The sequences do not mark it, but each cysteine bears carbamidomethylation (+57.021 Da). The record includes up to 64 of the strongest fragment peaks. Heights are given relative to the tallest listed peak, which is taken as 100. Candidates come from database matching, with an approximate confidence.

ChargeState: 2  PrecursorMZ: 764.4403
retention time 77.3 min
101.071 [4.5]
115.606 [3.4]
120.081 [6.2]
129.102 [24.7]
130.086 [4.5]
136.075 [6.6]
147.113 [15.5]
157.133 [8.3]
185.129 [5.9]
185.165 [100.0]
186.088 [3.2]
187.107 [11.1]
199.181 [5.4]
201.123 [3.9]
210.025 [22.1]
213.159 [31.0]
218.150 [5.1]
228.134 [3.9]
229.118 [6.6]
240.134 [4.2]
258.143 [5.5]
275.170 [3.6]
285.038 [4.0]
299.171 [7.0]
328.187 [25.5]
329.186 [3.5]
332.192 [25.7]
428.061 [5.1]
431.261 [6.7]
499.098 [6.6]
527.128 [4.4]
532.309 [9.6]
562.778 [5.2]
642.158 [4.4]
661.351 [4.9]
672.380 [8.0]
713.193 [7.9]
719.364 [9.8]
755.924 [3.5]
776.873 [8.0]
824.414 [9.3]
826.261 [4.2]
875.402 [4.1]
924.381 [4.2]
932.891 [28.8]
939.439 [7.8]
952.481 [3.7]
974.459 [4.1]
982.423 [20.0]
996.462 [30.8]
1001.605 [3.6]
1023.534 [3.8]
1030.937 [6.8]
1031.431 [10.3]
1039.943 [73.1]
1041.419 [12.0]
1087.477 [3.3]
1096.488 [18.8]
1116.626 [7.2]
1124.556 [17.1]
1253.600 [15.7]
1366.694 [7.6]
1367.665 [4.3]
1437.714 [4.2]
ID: AINLDTIQKLAEAK
Conf.: probable
Mods: none; Mass error: -0.5 ppm; Intensity explained: 14%; Backbone bonds with an ion: 6 of 13; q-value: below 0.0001; Measured neutral mass: 1526.866 Da
Peak labels: 101.071 = immonium Q, 129.102 = y1-H2O, 130.086 = y1-NH3, 147.113 = y1, 157.133 = a2, 185.129 = b2, 201.123 = y2-NH3, 218.150 = y2, 299.171 = b3, 329.186 = y3-H2O, 672.380 = y12^2, 755.924 = precursor-NH3^2, 1001.605 = y9, 1116.626 = y10

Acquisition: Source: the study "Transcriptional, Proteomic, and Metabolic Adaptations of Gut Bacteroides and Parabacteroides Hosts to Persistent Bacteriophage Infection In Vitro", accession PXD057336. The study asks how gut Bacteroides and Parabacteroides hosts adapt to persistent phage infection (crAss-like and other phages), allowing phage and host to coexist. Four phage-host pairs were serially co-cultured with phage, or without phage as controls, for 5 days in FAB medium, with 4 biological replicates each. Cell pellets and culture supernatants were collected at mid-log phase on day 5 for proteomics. Proteins were proteolysed with trypsin. Precursors were fragmented using HCD; instrument: Orbitrap Exploris 480.